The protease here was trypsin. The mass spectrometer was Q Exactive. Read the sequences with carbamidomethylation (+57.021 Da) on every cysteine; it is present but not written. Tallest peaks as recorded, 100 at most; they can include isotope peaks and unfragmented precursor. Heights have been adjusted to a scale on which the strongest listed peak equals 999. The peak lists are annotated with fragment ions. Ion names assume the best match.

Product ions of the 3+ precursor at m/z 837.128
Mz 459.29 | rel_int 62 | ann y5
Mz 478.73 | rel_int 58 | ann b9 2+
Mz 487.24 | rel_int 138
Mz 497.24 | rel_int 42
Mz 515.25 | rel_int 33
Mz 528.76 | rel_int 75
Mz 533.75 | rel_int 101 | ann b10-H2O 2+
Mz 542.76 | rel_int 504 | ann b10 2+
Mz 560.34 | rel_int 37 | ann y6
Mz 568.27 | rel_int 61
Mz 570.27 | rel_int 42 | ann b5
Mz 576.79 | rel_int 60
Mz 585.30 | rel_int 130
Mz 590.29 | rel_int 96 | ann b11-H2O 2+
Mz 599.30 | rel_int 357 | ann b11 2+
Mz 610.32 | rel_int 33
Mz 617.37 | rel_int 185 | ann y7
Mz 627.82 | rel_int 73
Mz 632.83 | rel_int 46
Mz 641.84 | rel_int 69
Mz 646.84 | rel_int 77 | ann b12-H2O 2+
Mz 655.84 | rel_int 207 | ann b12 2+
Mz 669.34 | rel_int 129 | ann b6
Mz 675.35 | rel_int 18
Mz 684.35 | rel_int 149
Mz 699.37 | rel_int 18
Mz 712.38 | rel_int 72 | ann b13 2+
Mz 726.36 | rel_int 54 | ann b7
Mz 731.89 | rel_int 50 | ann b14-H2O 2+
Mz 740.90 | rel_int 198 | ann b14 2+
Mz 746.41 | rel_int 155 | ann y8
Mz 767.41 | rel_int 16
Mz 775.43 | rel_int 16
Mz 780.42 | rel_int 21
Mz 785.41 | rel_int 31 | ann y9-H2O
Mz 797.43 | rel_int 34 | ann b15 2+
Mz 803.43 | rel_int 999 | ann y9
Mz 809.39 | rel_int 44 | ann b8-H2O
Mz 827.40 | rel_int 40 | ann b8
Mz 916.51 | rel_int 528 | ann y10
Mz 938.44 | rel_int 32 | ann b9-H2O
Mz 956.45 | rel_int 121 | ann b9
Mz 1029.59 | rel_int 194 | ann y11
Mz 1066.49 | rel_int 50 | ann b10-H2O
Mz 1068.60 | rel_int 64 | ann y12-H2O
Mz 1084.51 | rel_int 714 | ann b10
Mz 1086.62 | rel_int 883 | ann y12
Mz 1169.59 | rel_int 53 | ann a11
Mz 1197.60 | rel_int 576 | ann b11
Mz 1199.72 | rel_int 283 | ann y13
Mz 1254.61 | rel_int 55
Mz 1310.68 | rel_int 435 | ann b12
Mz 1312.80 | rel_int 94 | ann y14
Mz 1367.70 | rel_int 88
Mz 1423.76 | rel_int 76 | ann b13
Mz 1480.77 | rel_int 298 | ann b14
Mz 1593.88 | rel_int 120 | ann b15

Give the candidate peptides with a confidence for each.
LGHN[Deamidated]FVGTEQILLGLIGEGTGIAAK [0.90]

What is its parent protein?
Chaperone protein ClpC1, chloroplastic (CLPC1, Q9FI56), residues 116 to 140; it is shared, with other genes numbering 4.

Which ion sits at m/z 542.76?
mz=542.76; ion=b10 2+; description=the first 10 residues (LGHNFVGTEQ), charge 2+